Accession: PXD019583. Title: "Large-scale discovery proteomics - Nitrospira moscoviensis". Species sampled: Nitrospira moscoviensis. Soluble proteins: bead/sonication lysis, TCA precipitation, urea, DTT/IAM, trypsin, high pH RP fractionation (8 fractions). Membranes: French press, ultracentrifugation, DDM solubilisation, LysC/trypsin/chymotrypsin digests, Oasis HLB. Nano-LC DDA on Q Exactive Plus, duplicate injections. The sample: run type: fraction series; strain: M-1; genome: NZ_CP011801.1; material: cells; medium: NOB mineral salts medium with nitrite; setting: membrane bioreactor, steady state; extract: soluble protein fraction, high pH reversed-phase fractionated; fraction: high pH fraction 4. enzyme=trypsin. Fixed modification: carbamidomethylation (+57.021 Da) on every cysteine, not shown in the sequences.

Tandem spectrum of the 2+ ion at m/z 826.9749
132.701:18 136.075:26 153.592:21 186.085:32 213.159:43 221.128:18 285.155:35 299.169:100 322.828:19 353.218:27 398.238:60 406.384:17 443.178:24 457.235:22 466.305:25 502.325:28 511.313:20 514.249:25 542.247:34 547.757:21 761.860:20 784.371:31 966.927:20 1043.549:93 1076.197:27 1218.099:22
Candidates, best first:
1. LGQVLVPTEDVIEIK (confidence 0.90)
Chemical formula: C75H129N17O24; Calculated monoisotopic mass: 1651.9396 Da; Precursor error: -2.7 ppm; Intensity explained: 45%; Species: Nitrospira moscoviensis; Residues the ladder does not order: L1-Q3, L5-V6, P7-V11, I12-K15
Marked peaks: 285.155: internal GQV; 299.169: b3; 398.238: b4; 443.178: internal PTED; 502.325: y4; 542.247: internal PTEDV; 1043.549: y9